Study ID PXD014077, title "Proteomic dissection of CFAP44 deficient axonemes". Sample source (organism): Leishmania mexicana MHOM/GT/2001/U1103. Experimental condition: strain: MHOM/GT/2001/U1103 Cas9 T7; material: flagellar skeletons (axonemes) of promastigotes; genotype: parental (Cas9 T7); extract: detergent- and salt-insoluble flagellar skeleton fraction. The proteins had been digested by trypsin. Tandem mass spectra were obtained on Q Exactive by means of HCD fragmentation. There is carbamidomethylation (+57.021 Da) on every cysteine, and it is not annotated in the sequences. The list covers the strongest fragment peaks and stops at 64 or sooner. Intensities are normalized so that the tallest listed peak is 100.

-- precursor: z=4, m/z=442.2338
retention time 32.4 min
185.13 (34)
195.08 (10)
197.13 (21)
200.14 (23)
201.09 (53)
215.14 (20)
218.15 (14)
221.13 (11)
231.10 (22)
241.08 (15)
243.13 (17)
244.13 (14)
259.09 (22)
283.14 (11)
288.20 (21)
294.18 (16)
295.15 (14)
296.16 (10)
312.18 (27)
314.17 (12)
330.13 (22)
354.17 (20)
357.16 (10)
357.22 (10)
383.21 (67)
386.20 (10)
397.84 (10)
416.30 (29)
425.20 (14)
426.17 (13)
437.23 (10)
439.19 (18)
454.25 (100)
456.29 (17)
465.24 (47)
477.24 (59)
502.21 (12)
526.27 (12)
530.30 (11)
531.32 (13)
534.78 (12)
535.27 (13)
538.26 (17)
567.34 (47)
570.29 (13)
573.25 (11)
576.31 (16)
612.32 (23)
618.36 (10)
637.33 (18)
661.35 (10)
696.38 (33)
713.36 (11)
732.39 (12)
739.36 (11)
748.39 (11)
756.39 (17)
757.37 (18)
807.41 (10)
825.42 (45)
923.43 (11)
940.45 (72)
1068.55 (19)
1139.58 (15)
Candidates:
- LAEELAAKDEELAAHR (0.99)
Modifications: none | Formula: C75H124N22O27 | Calculated mass: 1764.9006 Da | Precursor error: +3.1 ppm | Share of listed intensity explained: 59% | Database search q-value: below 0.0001 | Protein match: Flagellar attachment zone protein (LMXM_33_0680, E9B4N7) | Measured neutral mass: 1764.906 Da
Ion assignments: 185.13 -> b2, 200.14 -> internal AK, 201.09 -> internal AE, 215.14 -> internal EL-CO, 231.10 -> internal EE-CO, 241.08 -> internal EE-H2O, 243.13 -> internal EL, 244.13 -> internal KD, 259.09 -> internal EE, 295.15 -> y2-NH3, 296.16 -> b3-H2O, 312.18 -> y2, 314.17 -> b3, 330.13 -> internal AEE, 383.21 -> y3, 386.20 -> internal AAKD, 425.20 -> b4-H2O, 437.23 -> y4-NH3, 454.25 -> y4, 502.21 -> internal KDEE, 526.27 -> y9-NH3 2+, 534.78 -> y9 2+, 567.34 -> y5, 570.29 -> y10 2+, 696.38 -> y6, 807.41 -> y7-H2O, 825.42 -> y7, 923.43 -> y8-NH3, 940.45 -> y8, 1068.55 -> y9, 1139.58 -> y10